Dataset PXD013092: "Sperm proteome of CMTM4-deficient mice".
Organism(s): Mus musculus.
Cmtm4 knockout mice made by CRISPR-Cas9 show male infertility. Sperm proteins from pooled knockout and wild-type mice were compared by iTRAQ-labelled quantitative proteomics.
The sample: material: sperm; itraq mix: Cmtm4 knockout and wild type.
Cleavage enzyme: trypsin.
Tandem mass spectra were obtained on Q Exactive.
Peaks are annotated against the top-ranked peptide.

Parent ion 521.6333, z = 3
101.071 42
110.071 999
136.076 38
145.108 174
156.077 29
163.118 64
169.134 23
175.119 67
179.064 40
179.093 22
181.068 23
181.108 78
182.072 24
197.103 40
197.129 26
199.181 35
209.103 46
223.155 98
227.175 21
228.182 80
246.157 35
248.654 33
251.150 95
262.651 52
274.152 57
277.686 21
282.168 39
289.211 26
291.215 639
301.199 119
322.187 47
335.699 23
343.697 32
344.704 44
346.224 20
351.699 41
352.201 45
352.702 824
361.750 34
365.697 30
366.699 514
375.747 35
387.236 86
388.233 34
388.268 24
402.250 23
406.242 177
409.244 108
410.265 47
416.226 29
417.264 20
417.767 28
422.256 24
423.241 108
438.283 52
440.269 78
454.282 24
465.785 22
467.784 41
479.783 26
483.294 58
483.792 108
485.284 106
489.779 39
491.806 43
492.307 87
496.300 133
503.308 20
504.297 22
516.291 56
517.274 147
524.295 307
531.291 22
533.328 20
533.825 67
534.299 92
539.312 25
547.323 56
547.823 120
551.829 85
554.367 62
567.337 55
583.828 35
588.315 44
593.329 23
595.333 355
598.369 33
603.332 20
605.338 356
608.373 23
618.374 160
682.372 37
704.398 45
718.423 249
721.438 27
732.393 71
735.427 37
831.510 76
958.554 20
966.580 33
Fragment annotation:
* 101.07 = imm Q
* 110.07 = imm H
* 145.11 = cleaved tag
* 181.11 = int. HA-28
* 199.18 = int. LL-28
* 209.10 = int. HA
* 223.16 = int. LH-28
* 227.18 = int. LL
* 246.16 = a1
* 251.15 = int. LH
* 262.65 = b3^2+
* 274.15 = b1
* 291.22 = y1
* 322.19 = int. LHA
* 366.70 = b5^2+
* 387.24 = b2
* 388.23 = y2-18
* 406.24 = y2
* 423.24 = b6^2+
* 479.78 = b7^2+
* 496.30 = a3
* 516.29 = y3-18
* 517.27 = y3-17
* 524.30 = b3
* 534.30 = y3
* 567.34 = a4
* 588.32 = y4-17
* 595.33 = b4
* 605.34 = y4
* 704.40 = a5
* 718.42 = y5
* 732.39 = b5
* 831.51 = y6
* 958.55 = b7
Candidate sequences:
  (+144.10)-ELHAHLLAQDK(+144.10), almost certain
Precursor mass error: -2.5 ppm
Backbone bonds with an ion: 10 of 10
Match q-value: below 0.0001
Source protein: Carnitine O-palmitoyltransferase 2, mitochondrial (Cpt2, P52825)
Residues: 94-104
Taxon: Mus musculus
Measured neutral mass: 1561.878 Da